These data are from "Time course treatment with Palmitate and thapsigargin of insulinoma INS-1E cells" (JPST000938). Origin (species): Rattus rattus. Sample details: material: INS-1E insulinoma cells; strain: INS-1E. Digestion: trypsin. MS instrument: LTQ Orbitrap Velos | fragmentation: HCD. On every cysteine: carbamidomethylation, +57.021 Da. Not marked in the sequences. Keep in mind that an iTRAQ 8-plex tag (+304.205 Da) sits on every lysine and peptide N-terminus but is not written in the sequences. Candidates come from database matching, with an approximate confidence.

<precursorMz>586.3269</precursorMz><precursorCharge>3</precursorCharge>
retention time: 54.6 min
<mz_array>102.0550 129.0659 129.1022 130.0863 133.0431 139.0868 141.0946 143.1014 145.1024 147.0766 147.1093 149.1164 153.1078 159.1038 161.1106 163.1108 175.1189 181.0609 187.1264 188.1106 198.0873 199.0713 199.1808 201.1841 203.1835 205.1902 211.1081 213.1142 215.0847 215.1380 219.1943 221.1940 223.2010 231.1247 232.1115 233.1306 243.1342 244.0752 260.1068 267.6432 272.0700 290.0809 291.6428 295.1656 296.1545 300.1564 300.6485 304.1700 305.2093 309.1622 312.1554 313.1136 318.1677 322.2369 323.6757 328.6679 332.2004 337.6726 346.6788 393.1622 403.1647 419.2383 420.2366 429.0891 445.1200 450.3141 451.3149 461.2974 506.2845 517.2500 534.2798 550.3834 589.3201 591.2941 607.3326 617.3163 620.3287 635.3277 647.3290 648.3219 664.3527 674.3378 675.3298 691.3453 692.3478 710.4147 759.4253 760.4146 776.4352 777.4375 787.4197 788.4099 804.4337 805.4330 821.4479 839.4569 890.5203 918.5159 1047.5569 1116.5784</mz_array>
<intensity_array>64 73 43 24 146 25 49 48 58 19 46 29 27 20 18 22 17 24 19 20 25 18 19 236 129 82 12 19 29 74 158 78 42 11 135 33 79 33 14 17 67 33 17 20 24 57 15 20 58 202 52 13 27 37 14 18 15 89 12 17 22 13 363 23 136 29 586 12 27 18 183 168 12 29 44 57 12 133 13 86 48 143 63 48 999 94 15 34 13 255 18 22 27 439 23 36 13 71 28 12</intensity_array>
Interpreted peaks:
- immonium E, 102.0550
- immonium C(cam), 133.0431
- LE-CO internal, 215.1380
- CV-CO internal, 232.1115
- LE internal, 243.1342
- CV internal, 260.1068
- EC-H2O internal, 272.0700
- EC internal, 290.0809
- whole tag, 305.2093
- LEC internal, 403.1647
- b1, 420.2366
- y1, 451.3149
- a2, 506.2845
- b2-NH3, 517.2500
- b2, 534.2798
- y2, 550.3834
- a3, 607.3326
- b3-H2O, 617.3163
- b3, 635.3277
- a4, 664.3527
- b4-H2O, 674.3378
- b4-H2O iso1, 675.3298
- b4, 692.3478
- y3, 710.4147
- a5, 777.4375
- b5-H2O, 787.4197
- b5-NH3, 788.4099
- b5, 805.4330
- y4-H2O, 821.4479
- y4, 839.4569
- a6, 890.5203
- b6, 918.5159
- b7, 1047.5569
Peptide matches:
1. DNTGILECVK (99%)
Modified residues: only the fixed ones
Elemental formula: C61[13C]14H129N19[15N]2O24S
Precursor error: -3.5 ppm
Intensity explained: 63%
Protein match: Mitochondrial outer membrane protein SLC25A46 (Slc25a46, Q5EB62)
Precursor neutral mass: 1755.959 Da
Stretches of unproven order: none